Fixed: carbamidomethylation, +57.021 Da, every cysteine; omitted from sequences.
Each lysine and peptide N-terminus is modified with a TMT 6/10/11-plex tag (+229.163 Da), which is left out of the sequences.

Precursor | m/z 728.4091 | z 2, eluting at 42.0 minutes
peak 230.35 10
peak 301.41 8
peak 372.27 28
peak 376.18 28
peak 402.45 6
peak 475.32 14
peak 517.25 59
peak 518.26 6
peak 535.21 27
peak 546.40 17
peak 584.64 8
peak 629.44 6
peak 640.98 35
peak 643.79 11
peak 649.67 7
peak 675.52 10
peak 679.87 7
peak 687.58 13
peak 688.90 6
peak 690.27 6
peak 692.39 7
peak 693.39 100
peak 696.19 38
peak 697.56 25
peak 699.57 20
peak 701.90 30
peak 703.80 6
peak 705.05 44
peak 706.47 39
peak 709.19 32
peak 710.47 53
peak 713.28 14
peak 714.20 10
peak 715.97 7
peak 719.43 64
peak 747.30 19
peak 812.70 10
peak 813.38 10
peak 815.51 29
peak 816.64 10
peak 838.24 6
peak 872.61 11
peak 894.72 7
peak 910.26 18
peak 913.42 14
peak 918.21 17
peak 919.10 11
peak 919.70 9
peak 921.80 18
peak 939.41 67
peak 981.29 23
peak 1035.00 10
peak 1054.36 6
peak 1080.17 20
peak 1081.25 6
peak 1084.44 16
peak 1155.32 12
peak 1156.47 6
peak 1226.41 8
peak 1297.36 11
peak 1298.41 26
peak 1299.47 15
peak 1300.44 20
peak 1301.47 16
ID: ATDTEYAVK (99%)
Modified residues: only the fixed ones
Chemical formula: C59[13C]8H108N12[15N]2O21
Calculated monoisotopic mass: 1454.8023 Da
Error: +1.0 ppm
Explained intensity: 33%
Bonds covered: 8 of 8
Organism: Homo sapiens
Precursor neutral mass: 1454.804 Da
Residues whose order the peaks leave open: none
Annotation:
  376.18 y1 +K
  475.32 y2 +V
  546.40 y3 +A
  709.19 y4 +Y
  838.24 y5 +E
  939.41 y6 +T
  1054.36 y7 +D
  1155.32 y8 +T
  517.25 b3 +ATD
  747.30 b5 +TE
  910.26 b6 +Y
  981.29 b7 +A
  1080.17 b8 +V
  692.39 y4-NH3
  719.43 p-H2O^2
  518.26 b3 13C
  1081.25 b8 13C
  1156.47 y8 13C

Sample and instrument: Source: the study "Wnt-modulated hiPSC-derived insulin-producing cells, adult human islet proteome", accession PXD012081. The sample comes from Homo sapiens. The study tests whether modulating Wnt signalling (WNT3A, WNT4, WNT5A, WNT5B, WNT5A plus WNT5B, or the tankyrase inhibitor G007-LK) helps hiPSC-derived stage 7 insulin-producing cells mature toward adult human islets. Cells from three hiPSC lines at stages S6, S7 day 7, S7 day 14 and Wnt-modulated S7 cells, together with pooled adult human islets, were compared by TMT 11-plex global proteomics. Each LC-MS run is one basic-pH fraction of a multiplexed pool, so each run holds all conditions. Recorded for this sample: run type: fraction series; material: hiPSC-derived pancreatic endocrine cells and adult pancreatic islets (mixed in TMT pool); extract: basic pH reversed-phase peptide fraction. Proteins were cut into peptides with trypsin. Run on Orbitrap Fusion, fragmented with CID. MS2 resolution: low (0.5 m/z tolerance).